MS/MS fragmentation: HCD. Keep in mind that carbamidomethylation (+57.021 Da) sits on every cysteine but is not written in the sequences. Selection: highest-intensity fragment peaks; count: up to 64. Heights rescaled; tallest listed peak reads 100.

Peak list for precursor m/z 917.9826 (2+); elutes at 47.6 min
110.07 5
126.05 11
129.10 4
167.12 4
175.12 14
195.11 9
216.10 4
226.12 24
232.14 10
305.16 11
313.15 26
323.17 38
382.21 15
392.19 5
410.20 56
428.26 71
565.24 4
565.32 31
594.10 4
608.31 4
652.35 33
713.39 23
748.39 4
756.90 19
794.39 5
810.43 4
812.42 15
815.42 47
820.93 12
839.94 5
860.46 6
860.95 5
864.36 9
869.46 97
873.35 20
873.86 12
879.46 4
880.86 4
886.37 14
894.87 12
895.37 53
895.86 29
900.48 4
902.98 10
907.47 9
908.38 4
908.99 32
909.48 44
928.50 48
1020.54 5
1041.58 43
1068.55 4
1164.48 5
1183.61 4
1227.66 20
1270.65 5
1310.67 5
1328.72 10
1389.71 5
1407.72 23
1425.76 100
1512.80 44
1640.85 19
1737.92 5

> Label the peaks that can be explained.
175.12 is y1 +R; 232.14 is y2 +G; 428.26 is y4 +PV; 565.32 is y5 +H; 652.35 is y6 +S; 815.42 is y7 +Y; 928.50 is y8 +L; 1041.58 is y9 +L; 1227.66 is y10 +W; 1328.72 is y11 +T; 1425.76 is y12 +P; 713.39 is y12(2+); 1512.80 is y13 +S; 756.90 is y13(2+); 1640.85 is y14 +Q; 820.93 is y14(2+); 1737.92 is y15 +P; 869.46 is y15(2+); 195.11 is b2 +PP; 323.17 is b3 +Q; 410.20 is b4 +S; 608.31 is b6 +PT; 794.39 is b7 +W; 907.47 is b8 +L; 1020.54 is b9 +L; 1183.61 is b10 +Y; 1270.65 is b11 +S; 748.39 is y13-NH3(2+); 812.42 is y14-NH3(2+); 860.95 is y15-NH3(2+); 305.16 is b3-H2O; 392.19 is b4-H2O; 167.12 is a2; 382.21 is a4; 909.48 is prec-NH3(2+); 216.10 is int QS; 226.12 is int PQ; 313.15 is int PQS; 110.07 is immonium H

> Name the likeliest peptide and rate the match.
#1 PPQSPTWLLYSHPVGR, almost certain